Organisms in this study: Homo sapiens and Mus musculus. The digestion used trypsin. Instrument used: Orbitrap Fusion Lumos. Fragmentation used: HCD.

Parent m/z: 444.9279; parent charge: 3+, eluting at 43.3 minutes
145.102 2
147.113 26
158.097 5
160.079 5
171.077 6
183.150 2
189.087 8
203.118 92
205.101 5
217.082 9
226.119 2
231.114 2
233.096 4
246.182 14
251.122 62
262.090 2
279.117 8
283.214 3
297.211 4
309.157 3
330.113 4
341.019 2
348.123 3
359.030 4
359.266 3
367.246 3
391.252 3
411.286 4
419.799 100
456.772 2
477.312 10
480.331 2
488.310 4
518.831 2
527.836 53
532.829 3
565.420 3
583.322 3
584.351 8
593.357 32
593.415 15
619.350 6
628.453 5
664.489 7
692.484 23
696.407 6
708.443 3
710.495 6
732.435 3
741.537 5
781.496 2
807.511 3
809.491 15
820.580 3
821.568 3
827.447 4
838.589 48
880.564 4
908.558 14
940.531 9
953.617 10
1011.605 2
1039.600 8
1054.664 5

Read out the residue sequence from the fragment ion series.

Precursor at m/z 444.9279 and 3+, hence neutral mass 1331.762 Da.

y series | from C-terminus | start H2O + H+ (19.018):
y1 147.113: +128.095 = K
y2 246.182: +99.069 = V
y3 359.266: +113.084 = L/I
y5 628.453: +269.187 = a gap, perhaps L/I + R
y6 741.537: +113.084 = L/I
y7 838.589: +97.052 = P
y8 953.617: +115.028 = D
y9 1054.664: +101.047 = T
Final y -> MH+: 278.11 = a gap, perhaps D + Y, or F + M

What the steps support is [278.11]TDPL[269.187]LVK; they leave the rest open. L stands for leucine or isoleucine, which have the same mass.

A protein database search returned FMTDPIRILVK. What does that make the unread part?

278.11 = FM (calculated 278.109)
269.187 = RI (calculated 269.185)
Peptide mass: 1331.764 Da (calculated).

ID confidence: 0.99
Fragment assignments: {"147.113": "y1", "189.087": "internal-TD-CO", "205.101": "internal-MT-CO", "217.082": "internal-TD", "233.096": "internal-MT", "246.182": "y2", "251.122": "a2", "279.117": "b2", "330.113": "internal-MTD-H2O", "348.123": "internal-MTD", "359.266": "y3", "367.246": "internal-PIR", "411.286": "y7-NH3++", "419.799": "y7++", "477.312": "y8++", "480.331": "internal-PIRI", "518.831": "y9-H2O++", "527.836": "y9++", "584.351": "y10-H2O++", "593.357": "y10++", "593.415": "internal-PIRIL", "628.453": "y5", "692.484": "internal-PIRILV", "741.537": "y6", "821.568": "y7-NH3", "838.589": "y7", "953.617": "y8", "1054.664": "y9"}